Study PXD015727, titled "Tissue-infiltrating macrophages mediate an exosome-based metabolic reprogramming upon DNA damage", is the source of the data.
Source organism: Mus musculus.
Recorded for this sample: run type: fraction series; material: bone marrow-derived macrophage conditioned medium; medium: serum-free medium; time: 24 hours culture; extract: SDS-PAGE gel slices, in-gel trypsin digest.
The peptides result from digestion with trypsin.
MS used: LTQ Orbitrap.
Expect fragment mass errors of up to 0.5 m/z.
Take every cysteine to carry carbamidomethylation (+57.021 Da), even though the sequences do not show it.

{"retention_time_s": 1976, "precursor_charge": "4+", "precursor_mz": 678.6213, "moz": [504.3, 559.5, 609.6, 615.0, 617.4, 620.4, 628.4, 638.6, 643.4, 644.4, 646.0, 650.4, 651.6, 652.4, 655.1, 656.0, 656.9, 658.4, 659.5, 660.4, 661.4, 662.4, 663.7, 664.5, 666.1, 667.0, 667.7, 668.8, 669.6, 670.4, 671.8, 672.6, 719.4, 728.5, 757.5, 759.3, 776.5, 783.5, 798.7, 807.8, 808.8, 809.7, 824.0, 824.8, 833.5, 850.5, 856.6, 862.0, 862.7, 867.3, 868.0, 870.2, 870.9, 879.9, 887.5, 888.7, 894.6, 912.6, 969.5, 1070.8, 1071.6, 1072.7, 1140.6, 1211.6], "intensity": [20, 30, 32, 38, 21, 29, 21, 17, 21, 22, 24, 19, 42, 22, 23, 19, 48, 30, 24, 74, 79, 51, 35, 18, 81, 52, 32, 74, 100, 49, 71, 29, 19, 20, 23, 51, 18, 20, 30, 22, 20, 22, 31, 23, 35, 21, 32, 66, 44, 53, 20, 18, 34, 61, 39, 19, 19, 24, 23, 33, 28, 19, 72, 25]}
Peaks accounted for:
- 660.4: y5
- 759.3: y6
- 668.8: y11^2+
- 856.6: y14^2+
- 887.5: b8
- 969.5: y8 or y16^2+
Rank 1: NLYGRLGLILFDHMVPLVEEINR - strong
PTMs: none
Calculated mass: 2710.4629 Da
Precursor error: -2.5 ppm
Intensity explained: 13%
Cleavages seen: 5 of 22
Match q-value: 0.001
Protein: Integrator complex subunit 15 (Ints15, Q8BGA7)
Protein positions: 308-330
Neutral mass: 2710.456 Da
Order not fixed by the main ion series: N1-L8, L10-D12, H13-L17, E19-R23